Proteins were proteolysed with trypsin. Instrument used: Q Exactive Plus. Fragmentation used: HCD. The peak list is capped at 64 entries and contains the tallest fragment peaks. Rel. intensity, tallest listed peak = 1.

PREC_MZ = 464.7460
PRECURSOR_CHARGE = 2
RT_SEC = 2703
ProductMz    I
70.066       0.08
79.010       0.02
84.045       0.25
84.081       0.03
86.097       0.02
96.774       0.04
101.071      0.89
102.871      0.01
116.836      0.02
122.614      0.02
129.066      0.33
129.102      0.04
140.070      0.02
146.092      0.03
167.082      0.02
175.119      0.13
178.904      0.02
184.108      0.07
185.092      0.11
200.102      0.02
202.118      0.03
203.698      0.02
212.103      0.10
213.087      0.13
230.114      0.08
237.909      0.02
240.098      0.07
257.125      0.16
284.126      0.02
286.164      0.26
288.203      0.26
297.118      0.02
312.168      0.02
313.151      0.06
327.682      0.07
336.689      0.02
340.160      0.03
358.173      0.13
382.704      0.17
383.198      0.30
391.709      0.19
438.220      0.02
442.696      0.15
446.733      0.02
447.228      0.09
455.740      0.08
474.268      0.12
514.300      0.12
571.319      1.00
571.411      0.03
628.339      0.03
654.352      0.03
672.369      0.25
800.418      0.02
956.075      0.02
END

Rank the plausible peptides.
1. GAQTPGELR, 99%

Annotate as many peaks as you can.
y5	571.319
a2	101.071
b2	129.066
y2	288.203
y5²⁺	286.164
immonium E-H2O	84.045
y6	672.369
y7-H2O²⁺	391.709
b3	257.125
y1	175.119
b4	358.173
y4	474.268
int(QT-H2O)	212.103
parent-H2O²⁺	455.740
int(QT)	230.114
immonium P	70.066
b3-NH3	240.098
y6-H2O²⁺	327.682
b4-H2O	340.160
int(QT-CO)	202.118
y6-H2O	654.352
y6²⁺	336.689
int(AQ)	200.102
int(PGE)	284.126
immonium L/I	86.097